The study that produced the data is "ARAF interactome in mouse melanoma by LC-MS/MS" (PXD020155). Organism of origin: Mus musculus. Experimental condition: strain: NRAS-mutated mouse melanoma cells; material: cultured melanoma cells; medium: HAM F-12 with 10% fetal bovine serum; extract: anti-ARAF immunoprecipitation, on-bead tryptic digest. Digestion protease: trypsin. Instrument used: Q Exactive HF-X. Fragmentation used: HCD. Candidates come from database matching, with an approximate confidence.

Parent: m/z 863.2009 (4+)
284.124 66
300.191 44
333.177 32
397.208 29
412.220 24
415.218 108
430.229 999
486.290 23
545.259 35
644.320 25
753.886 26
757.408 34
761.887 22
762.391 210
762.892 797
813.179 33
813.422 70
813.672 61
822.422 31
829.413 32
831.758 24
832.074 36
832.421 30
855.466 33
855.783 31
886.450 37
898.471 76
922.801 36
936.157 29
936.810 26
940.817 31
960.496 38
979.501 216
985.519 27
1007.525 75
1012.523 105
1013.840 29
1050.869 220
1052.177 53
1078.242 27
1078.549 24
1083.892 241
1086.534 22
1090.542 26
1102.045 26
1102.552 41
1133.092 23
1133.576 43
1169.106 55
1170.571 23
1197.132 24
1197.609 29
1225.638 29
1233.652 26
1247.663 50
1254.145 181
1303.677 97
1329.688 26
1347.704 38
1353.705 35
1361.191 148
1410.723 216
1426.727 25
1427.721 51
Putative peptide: SIVDVGLAQARHPLSTRSHYFEVEIVDPGEK [near certain]
Elemental formula: C153H241N43O48
Precursor mass error: +0.2 ppm
Intensity explained: 49%
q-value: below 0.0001
Protein's organism: Mus musculus
Annotated peaks:
PGE internal: 284.124
b3: 300.191
y3: 333.177
b4-H2O: 397.208
y4-H2O: 412.220
b4: 415.218
y4: 430.229
y5: 545.259
y6: 644.320
y7: 757.408
b22^3: 822.422
y8: 886.450
b24^3: 898.471
y24^3: 922.801
b25^3: 936.157
y25^3: 960.496
y26^3: 979.501
y9: 985.519
b27^3: 1007.525
y27^3: 1012.523
y28^3: 1050.869
y29^3: 1083.892
y19^2: 1102.045
y19^2 13C: 1102.552
y20^2: 1170.571